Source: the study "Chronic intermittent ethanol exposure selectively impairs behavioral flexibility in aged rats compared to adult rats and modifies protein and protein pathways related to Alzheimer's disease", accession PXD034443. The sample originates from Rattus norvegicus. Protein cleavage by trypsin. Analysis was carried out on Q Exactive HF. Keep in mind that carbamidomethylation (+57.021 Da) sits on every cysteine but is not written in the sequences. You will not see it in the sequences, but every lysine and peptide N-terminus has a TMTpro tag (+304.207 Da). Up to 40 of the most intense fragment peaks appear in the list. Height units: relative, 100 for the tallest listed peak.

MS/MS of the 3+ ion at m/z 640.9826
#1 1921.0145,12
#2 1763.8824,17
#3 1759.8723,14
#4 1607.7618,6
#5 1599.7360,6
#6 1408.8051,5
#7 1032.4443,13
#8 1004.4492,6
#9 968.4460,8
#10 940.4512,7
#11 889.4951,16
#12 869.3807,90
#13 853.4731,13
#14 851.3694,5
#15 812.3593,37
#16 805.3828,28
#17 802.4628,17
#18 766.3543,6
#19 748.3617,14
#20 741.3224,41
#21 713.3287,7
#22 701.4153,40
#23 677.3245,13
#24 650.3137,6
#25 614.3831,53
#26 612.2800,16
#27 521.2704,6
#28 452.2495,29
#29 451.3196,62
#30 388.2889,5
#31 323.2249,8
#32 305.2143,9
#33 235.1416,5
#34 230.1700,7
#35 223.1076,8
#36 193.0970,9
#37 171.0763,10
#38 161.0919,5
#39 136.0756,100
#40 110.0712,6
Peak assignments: 136.0756 imm(Y); 305.2143 whole tag; 451.3196 y1; 452.2495 b1; 612.2800 b2; 614.3831 y2; 677.3245 b3-CH4SO; 701.4153 y3; 713.3287 a3; 741.3224 b3; 748.3617 b4-CH4SO; 802.4628 y4; 805.3828 b5-CH4SO; 812.3593 b4; 851.3694 b5-H2O; 869.3807 b5; 889.4951 y5; 968.4460 b6-CH4SO; 1004.4492 a6; 1032.4443 b6
ID: M[Oxidation]CEAGYSTSYK 99%
Modified residues: oxidation on M1 | Chemical formula: C70[13C]14H131N15[15N]4O27S2 | Calculated mass: 1919.9254 Da | Error: +0.3 ppm | Bonds covered: 10 of 10 | Measured neutral mass: 1919.926 Da